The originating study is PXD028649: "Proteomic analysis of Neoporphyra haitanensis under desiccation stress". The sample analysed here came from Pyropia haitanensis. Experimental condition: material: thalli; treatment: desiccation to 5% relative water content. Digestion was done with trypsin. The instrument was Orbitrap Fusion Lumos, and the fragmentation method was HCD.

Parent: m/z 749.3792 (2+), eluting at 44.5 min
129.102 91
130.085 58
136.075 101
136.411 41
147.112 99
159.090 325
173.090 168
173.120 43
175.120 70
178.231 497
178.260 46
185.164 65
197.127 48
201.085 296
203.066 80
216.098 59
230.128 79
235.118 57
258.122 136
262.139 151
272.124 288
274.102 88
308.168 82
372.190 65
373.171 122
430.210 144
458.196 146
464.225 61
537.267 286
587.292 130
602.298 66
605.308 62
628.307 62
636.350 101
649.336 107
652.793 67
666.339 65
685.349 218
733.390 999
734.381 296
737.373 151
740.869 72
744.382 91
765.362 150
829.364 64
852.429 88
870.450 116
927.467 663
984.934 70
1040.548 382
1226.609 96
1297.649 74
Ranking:
1. AEAWLGHPVFQDK - 99%
Modifications: none
Share of listed intensity explained: 71%
Bond coverage: 9 of 12
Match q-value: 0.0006
Protein: Photosystem II CP47 reaction center protein (psbB, Q1XDG4)
Location: 337-349
Peptide ends: one end was not made by the enzyme
Peak annotations: y1-H2O (129.102) | y1-NH3 (130.085) | y1 (147.112) | Imm-W (159.090) | a2 (173.090) | int. PV (197.127) | b2 (201.085) | int. AW-CO (230.128) | int. HP (235.118) | int. AW (258.122) | y2 (262.139) | b3 (272.124) | int. LGH (308.168) | y3-H2O (372.190) | y3-NH3 (373.171) | a4 (430.210) | b4 (458.196) | y4 (537.267) | y10-NH3++ (605.308) | b6 (628.307) | y11++ (649.336) | y6 (733.390) | a7 (737.373) | p-NH3++ (740.869) | b7 (765.362) | y7-H2O (852.429) | y7 (870.450) | y8 (927.467) | y9 (1040.548) | y10 (1226.609) | y11 (1297.649)